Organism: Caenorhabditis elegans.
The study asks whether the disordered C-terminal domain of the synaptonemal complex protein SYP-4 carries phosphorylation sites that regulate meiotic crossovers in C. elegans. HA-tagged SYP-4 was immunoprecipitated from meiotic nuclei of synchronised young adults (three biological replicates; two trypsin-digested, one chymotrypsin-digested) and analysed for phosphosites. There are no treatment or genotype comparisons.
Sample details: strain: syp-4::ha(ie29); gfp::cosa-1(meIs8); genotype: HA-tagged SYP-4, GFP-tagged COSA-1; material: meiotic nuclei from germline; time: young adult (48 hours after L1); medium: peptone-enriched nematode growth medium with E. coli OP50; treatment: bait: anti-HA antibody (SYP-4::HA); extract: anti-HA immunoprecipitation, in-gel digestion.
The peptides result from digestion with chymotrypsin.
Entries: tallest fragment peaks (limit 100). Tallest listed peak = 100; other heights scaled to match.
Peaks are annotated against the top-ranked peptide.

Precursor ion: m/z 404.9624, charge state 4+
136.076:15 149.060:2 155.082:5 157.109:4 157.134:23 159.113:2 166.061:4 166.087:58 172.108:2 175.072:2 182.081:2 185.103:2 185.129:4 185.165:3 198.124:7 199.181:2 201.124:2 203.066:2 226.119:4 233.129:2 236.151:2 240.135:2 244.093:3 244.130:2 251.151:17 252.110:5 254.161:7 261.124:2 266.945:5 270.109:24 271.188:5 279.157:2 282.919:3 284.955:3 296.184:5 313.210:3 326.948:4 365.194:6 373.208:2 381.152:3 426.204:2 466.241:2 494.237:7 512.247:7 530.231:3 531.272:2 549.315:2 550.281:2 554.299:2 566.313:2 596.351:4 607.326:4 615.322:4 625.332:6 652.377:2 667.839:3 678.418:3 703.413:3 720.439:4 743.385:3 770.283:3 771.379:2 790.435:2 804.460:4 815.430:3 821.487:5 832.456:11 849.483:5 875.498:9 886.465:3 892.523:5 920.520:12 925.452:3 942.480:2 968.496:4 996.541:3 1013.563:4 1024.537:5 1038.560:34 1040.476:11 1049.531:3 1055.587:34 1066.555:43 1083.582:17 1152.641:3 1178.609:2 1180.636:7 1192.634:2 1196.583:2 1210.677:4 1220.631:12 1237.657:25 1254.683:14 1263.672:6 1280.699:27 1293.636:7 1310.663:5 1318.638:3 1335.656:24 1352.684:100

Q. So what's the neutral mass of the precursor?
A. 1615.820 Da, the result of (m/z minus 1.00728) times 4.

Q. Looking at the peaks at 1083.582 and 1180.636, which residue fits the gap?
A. The residue matching the gap of 97.054 is proline (P), residue mass 97.053.

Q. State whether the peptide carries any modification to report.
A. Negative.

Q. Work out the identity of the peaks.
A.
imm Y 136.08
int. PG 155.08
b2^2 157.11
y1 166.09
int. YP-CO 233.13
b4^2 254.16
int. YP 261.12
int. PGD 270.11
b2-NH3 296.18
b2 313.21
b12-H2O^2 667.84
b6-NH3 703.41
b6 720.44
a7 821.49
b7-NH3 832.46
b7 849.48
a8 892.52
b8 920.52
a9 1055.59
b9-NH3 1066.56
b9 1083.58
a10 1152.64
b10 1180.64
b11-NH3 1220.63
b11 1237.66
b12-NH3 1335.66
b12 1352.68

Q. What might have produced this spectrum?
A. RRPPGREAYPGDVF
Confidence in the match: 99%

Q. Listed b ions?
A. b2, b4, b6, b7, b8, b9, b10, b11 and b12.